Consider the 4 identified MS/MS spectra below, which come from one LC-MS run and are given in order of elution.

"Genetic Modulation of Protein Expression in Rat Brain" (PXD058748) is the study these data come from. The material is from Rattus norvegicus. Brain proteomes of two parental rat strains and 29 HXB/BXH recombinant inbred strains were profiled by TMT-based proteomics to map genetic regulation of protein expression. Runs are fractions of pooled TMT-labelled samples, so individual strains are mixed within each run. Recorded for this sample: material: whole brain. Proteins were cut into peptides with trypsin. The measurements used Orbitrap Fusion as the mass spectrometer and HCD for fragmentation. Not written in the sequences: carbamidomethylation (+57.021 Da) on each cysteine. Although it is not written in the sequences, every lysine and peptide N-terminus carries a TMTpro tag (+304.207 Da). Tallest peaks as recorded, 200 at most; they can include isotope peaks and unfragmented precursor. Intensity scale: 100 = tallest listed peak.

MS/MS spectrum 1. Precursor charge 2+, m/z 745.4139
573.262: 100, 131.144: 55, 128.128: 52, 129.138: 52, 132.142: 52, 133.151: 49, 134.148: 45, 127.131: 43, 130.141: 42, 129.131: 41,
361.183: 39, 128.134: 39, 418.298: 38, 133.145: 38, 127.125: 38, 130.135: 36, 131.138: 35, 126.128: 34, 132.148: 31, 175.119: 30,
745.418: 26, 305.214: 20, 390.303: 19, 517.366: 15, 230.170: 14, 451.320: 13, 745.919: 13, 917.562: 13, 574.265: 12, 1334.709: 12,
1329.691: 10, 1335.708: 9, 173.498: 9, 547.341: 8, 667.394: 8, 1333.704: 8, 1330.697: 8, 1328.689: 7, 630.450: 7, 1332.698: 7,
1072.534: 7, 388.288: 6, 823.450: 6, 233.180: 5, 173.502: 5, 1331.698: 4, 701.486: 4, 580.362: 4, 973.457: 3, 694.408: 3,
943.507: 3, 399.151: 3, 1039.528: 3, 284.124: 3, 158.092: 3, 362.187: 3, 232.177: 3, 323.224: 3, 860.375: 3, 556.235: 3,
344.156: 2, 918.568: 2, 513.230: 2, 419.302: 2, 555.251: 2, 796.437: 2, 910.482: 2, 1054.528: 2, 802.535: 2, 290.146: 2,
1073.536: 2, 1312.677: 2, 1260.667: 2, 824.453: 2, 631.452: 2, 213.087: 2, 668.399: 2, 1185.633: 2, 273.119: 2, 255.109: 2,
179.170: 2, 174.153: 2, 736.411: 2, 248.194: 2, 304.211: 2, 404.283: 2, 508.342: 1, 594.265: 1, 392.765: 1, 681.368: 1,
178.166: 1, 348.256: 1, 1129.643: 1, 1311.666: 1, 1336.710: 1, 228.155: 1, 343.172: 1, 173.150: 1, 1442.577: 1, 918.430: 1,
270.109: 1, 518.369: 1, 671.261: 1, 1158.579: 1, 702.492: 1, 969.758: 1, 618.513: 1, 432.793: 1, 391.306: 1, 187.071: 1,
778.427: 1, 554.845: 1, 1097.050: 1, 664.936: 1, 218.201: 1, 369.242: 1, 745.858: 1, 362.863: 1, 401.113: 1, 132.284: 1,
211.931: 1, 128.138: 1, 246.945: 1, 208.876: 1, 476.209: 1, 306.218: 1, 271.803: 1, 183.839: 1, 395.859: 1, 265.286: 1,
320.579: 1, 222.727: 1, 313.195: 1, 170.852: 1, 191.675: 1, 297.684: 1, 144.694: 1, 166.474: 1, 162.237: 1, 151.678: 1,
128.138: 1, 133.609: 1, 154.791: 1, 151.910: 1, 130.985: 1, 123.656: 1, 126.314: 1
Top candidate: IVLATDPDADR - 99%
Modified residues: only the fixed ones | Molecular formula: C58[13C]7H109N15[15N]2O22 | Theoretical neutral mass: 1488.8109 Da | Error: +1.6 ppm | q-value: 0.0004 | Measured neutral mass: 1488.813 Da | Order not shown by the fragments: none
Identified fragments:
- 175.119: y1
- 290.146: y2
- 361.183: y3
- 476.209: y4
- 573.262: y5
- 860.375: y8
- 973.457: y9
- 1072.534: y10
- 418.298: b1
- 517.366: b2
- 630.450: b3
- 701.486: b4
- 802.535: b5
- 917.562: b6
- 1129.643: b8
- 158.092: y1-NH3
- 273.119: y2-NH3
- 343.172: y3-H2O
- 344.156: y3-NH3
- 555.251: y5-H2O
- 556.235: y5-NH3
- 671.261: y6-NH3
- 390.303: a1
- 736.411: precursor-H2O++
- 187.071: int(DA)
- 213.087: int(DP)
- 284.124: int(PDA)
- 399.151: int(DPDA)
- 305.214: intact tag
- 126.128: tag reporter
- 127.125: tag reporter
- 127.131: tag reporter
- 128.128: tag reporter
- 128.134: tag reporter
- 128.138: tag reporter
- 128.138: tag reporter
- 129.131: tag reporter
- 129.138: tag reporter
- 130.135: tag reporter
- 130.141: tag reporter
- 131.138: tag reporter
- 131.144: tag reporter
- 132.142: tag reporter
- 132.148: tag reporter
- 133.145: tag reporter
- 133.151: tag reporter
- 134.148: tag reporter
- 306.218: intact tag iso1
- 362.187: y3 iso1
- 391.306: a1 iso1
- 419.302: b1 iso1
- 518.369: b2 iso1
- 574.265: y5 iso1
- 631.452: b3 iso1
- 702.492: b4 iso1
- 918.568: b6 iso1
- 1073.536: y10 iso1

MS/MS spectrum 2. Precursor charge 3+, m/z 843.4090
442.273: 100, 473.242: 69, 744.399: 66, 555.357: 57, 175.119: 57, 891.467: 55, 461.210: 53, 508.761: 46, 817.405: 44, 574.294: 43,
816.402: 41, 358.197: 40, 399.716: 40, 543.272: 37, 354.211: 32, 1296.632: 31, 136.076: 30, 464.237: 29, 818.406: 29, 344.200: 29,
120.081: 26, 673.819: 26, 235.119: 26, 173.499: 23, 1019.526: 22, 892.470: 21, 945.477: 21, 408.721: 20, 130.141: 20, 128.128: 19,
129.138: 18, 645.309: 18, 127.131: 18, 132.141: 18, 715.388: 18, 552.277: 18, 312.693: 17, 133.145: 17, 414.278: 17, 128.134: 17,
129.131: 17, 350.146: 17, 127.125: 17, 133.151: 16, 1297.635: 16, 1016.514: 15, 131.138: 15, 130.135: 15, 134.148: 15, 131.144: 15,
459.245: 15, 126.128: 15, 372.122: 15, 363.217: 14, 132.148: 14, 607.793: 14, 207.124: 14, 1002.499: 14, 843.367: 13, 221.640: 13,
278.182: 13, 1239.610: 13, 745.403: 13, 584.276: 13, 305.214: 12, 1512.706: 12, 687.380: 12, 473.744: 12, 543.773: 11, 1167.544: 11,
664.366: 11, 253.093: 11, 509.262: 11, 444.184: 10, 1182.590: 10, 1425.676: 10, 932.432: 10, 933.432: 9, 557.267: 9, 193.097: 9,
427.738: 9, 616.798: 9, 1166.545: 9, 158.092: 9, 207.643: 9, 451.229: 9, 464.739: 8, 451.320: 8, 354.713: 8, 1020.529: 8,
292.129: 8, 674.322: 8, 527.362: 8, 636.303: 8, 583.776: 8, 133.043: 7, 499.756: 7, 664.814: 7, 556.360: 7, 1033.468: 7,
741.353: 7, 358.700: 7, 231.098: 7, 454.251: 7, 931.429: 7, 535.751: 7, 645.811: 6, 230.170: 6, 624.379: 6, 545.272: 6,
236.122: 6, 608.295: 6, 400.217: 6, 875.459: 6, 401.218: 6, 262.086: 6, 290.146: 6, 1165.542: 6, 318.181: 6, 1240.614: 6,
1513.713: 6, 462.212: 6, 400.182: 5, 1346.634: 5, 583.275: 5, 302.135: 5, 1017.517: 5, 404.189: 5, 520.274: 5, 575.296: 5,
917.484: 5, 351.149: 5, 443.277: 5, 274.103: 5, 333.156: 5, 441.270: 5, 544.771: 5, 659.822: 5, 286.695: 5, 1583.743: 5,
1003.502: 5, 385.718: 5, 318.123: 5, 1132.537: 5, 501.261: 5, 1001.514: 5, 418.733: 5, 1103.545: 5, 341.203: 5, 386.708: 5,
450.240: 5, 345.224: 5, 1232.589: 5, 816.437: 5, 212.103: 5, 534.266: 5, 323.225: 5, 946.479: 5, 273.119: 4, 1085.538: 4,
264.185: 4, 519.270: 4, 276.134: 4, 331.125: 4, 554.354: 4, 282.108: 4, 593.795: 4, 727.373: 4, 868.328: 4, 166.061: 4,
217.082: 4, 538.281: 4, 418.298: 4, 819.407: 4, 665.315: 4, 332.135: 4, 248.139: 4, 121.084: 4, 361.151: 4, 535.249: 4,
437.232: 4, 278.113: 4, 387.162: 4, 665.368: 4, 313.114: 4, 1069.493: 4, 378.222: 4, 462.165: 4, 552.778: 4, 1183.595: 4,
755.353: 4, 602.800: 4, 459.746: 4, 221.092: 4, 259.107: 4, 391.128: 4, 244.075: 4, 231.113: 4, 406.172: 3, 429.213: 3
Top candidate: HLCTEASEGGYQFGIIGNDR - 99%
Modified residues: only the fixed ones | Molecular formula: C102[13C]7H167N29[15N]2O36S | Theoretical neutral mass: 2527.2086 Da | Error: -1.4 ppm | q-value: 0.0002 | Measured neutral mass: 2527.205 Da | Order not shown by the fragments: none
Identified fragments:
- 175.119: y1
- 290.146: y2
- 404.189: y3
- 461.210: y4
- 574.294: y5
- 687.380: y6
- 744.399: y7
- 891.467: y8
- 1019.526: y9
- 1182.590: y10
- 1239.610: y11
- 1296.632: y12
- 1425.676: y13
- 1512.706: y14
- 1583.743: y15
- 442.273: b1
- 221.640: b1++
- 555.357: b2
- 278.182: b2++
- 715.388: b3
- 358.197: b3++
- 816.437: b4
- 408.721: b4++
- 945.477: b5
- 473.242: b5++
- 1016.514: b6
- 508.761: b6++
- 1103.545: b7
- 552.277: b7++
- 1232.589: b8
- 616.798: b8++
- 645.309: b9++
- 1346.634: b10
- 673.819: b10++
- 755.353: b11++
- 158.092: y1-NH3
- 273.119: y2-NH3
- 387.162: y3-NH3
- 444.184: y4-NH3
- 557.267: y5-NH3
- 727.373: y7-NH3
- 437.232: y8-H2O++
- 1001.514: y9-H2O
- 1002.499: y9-NH3
- 501.261: y9-H2O++
- 399.716: b4-H2O++
- 464.237: b5-H2O++
- 499.756: b6-H2O++
- 1085.538: b7-H2O
- 543.272: b7-H2O++
- 607.793: b8-H2O++
- 636.303: b9-H2O++
- 664.814: b10-H2O++
- 414.278: a1
- 527.362: a2
- 917.484: a5
- 193.097: int(GY-CO)
- 217.082: int(SE)
- 221.092: int(GY)
- 231.098: int(TE)
- 244.075: int(CT-H2O)
- 248.139: int(QF-CO)
- 262.086: int(CT)
- 274.103: int(SEG)
- 276.134: int(QF)
- 278.113: int(GGY)
- 292.129: int(YQ)
- 302.135: int(TEA)
- 318.181: int(FGI)
- 331.125: int(SEGG)
- 333.156: int(QFG)
- 391.128: int(CTE)
- 400.182: int(IGND)
- 406.172: int(GGYQ)
- 462.165: int(CTEA)
- 120.081: imm(F)
- 133.043: imm(C(cam))
- 136.076: imm(Y)
- 305.214: intact tag
- 126.128: tag reporter
- 127.125: tag reporter
- 127.131: tag reporter
- 128.128: tag reporter
- 128.134: tag reporter
- 129.131: tag reporter
- 129.138: tag reporter
- 130.135: tag reporter
- 130.141: tag reporter
- 131.138: tag reporter
- 131.144: tag reporter
- 132.141: tag reporter
- 132.148: tag reporter
- 133.145: tag reporter
- 133.151: tag reporter
- 134.148: tag reporter
- 121.084: imm(F) iso1
- 358.700: b3++ iso1
- 400.217: b4-H2O++ iso1
- 443.277: b1 iso1
- 462.212: y4 iso1
- 464.739: b5-H2O++ iso1
- 473.744: b5++ iso1
- 509.262: b6++ iso1
- 543.773: b7-H2O++ iso1
- 552.778: b7++ iso1
- 556.360: b2 iso1
- 575.296: y5 iso1
- 608.295: b8-H2O++ iso1
- 645.811: b9++ iso1
- 665.315: b10-H2O++ iso1
- 674.322: b10++ iso1
- 745.403: y7 iso1
- 892.470: y8 iso1
- 946.479: b5 iso1
- 1003.502: y9-NH3 iso1
- 1017.517: b6 iso1
- 1020.529: y9 iso1
- 1183.595: y10 iso1
- 1240.614: y11 iso1
- 1297.635: y12 iso1
- 1513.713: y14 iso1

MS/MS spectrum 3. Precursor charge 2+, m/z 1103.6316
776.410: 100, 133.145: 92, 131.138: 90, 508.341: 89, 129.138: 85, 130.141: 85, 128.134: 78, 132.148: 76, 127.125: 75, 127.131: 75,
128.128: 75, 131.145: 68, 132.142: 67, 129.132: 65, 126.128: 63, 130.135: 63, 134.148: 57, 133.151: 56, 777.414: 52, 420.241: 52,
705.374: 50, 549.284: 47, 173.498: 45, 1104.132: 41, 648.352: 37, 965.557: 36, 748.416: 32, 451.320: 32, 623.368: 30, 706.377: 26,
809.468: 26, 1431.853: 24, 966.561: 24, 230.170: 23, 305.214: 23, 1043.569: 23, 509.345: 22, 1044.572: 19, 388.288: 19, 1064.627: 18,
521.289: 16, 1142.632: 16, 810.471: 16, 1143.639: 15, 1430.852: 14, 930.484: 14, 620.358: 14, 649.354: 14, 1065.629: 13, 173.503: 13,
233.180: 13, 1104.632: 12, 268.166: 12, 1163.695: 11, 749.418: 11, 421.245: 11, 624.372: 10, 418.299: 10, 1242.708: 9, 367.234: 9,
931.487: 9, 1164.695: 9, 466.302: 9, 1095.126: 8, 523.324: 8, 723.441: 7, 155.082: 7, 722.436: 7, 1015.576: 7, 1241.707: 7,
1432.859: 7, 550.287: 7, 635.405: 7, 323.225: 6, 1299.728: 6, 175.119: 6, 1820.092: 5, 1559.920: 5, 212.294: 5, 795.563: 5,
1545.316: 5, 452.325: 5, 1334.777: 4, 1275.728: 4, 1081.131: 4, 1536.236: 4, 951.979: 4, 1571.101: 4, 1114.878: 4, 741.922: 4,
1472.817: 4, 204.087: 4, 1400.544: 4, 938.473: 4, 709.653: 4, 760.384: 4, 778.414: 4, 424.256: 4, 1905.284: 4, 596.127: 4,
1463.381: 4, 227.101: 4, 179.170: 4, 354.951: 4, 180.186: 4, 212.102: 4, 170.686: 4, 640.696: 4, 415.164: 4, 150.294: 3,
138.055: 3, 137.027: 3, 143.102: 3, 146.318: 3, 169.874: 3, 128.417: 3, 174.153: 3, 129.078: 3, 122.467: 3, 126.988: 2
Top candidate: DEVGAPGIVVGVSVDGK - 99%
Modified residues: only the fixed ones | Molecular formula: C85[13C]14H166N20[15N]4O31 | Theoretical neutral mass: 2205.2502 Da | Error: -0.7 ppm | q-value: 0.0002 | Measured neutral mass: 2205.249 Da | Order not shown by the fragments: P6-G7, G11-V12
Identified fragments:
- 451.320: y1
- 508.341: y2
- 623.368: y3
- 722.436: y4
- 809.468: y5
- 965.557: y7
- 1064.627: y8
- 1163.695: y9
- 1430.852: y12
- 420.241: b1
- 549.284: b2
- 648.352: b3
- 705.374: b4
- 776.410: b5
- 930.484: b7
- 1043.569: b8
- 1142.632: b9
- 1241.707: b10
- 521.289: a2
- 620.358: a3
- 748.416: a5
- 1015.576: a8
- 1095.126: precursor-NH3++
- 155.082: int(PG)
- 268.166: int(PGI)
- 367.234: int(PGIV)
- 466.302: int(PGIVV)
- 523.324: int(PGIVVG)
- 305.214: intact tag
- 126.128: tag reporter
- 127.125: tag reporter
- 127.131: tag reporter
- 128.128: tag reporter
- 128.134: tag reporter
- 129.132: tag reporter
- 129.138: tag reporter
- 130.135: tag reporter
- 130.141: tag reporter
- 131.138: tag reporter
- 131.145: tag reporter
- 132.142: tag reporter
- 132.148: tag reporter
- 133.145: tag reporter
- 133.151: tag reporter
- 134.148: tag reporter
- 421.245: b1 iso1
- 452.325: y1 iso1
- 509.345: y2 iso1
- 550.287: b2 iso1
- 624.372: y3 iso1
- 649.354: b3 iso1
- 706.377: b4 iso1
- 749.418: a5 iso1
- 777.414: b5 iso1
- 778.414: b5 iso2
- 810.471: y5 iso1
- 931.487: b7 iso1
- 966.561: y7 iso1
- 1044.572: b8 iso1
- 1065.629: y8 iso1
- 1143.639: b9 iso1
- 1164.695: y9 iso1
- 1242.708: b10 iso1
- 1431.853: y12 iso1
- 1432.859: y12 iso2

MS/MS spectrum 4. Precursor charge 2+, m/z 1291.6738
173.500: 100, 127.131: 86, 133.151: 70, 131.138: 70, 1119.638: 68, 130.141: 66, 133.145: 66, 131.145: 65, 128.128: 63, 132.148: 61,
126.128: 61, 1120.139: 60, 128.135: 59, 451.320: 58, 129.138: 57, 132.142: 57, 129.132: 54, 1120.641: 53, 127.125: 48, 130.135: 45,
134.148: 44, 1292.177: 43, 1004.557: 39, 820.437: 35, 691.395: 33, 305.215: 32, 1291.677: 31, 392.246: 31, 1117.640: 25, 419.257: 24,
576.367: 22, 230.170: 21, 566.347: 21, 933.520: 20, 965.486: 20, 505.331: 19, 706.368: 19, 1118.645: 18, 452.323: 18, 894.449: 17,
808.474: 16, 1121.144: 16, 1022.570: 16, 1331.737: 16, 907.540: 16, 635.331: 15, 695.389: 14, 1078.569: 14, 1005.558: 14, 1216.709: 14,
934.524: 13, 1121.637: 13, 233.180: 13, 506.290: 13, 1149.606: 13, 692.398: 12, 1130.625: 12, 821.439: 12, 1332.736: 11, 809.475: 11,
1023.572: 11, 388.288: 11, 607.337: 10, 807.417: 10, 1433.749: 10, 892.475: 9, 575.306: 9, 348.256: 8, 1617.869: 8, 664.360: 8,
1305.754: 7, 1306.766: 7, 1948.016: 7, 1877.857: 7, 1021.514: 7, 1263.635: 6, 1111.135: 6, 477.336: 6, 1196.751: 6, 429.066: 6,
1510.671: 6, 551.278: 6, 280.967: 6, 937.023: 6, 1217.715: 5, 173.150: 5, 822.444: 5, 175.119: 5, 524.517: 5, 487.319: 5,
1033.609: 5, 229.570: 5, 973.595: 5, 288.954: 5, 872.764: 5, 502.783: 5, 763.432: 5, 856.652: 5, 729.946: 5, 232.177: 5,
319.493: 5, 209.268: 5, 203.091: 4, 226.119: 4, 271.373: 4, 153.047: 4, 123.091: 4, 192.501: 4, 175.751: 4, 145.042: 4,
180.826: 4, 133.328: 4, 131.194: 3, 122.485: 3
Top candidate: NSEATSALAGLLEEEVLSTTSR - 99%
Modified residues: only the fixed ones | Molecular formula: C102[13C]7H185N27[15N]2O42 | Theoretical neutral mass: 2581.3407 Da | Error: -3.0 ppm | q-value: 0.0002 | Measured neutral mass: 2581.333 Da | Order not shown by the fragments: G10-L11, L12-E13, S18-S21
Identified fragments:
- 175.119: y1
- 551.278: y5
- 664.360: y6
- 763.432: y7
- 892.475: y8
- 1021.514: y9
- 1263.635: y11
- 1433.749: y13
- 1617.869: y15
- 1948.016: y19
- 419.257: b1
- 506.290: b2
- 635.331: b3
- 706.368: b4
- 807.417: b5
- 894.449: b6
- 965.486: b7
- 1078.569: b8
- 1149.606: b9
- 607.337: a3
- 1291.677: precursor++
- 305.215: intact tag
- 126.128: tag reporter
- 127.125: tag reporter
- 127.131: tag reporter
- 128.128: tag reporter
- 128.135: tag reporter
- 129.132: tag reporter
- 129.138: tag reporter
- 130.135: tag reporter
- 130.141: tag reporter
- 131.138: tag reporter
- 131.145: tag reporter
- 132.142: tag reporter
- 132.148: tag reporter
- 133.145: tag reporter
- 133.151: tag reporter
- 134.148: tag reporter
- 1292.177: precursor++ iso1